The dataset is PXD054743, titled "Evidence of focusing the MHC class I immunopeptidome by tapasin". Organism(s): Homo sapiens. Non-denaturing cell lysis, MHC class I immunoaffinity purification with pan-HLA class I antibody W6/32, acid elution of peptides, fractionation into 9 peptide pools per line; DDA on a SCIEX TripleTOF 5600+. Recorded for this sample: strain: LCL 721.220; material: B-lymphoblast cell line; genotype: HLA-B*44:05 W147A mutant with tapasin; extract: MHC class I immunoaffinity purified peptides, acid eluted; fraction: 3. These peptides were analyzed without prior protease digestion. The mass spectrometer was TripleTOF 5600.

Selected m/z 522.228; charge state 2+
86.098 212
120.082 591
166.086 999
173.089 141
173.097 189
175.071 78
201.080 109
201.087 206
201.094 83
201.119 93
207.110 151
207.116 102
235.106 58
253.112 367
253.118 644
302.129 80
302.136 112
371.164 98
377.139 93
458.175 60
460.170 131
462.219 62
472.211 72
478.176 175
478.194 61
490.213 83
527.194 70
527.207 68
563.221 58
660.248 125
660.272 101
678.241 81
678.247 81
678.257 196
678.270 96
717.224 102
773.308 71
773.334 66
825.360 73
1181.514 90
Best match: AETSSSDISF
Certainty: 0.99
Elemental formula: C43H66N10O20; Bond coverage: 5 of 9; Protein's organism: Homo sapiens; Residues the ladder does not order: A1-E2, S4-D7
Annotated peaks:
* 166.086 = y1
* 253.118 = y2
* 201.087 = b2
* 302.136 = b3
* 678.257 = b7
* 235.106 = y2-H2O
* 825.360 = y8-H2O
* 660.248 = b7-H2O
* 773.334 = b8-H2O
* 173.089 = a2
* 175.071 = int. SS
* 201.119 = int. IS
* 86.098 = imm L/I
* 120.082 = imm F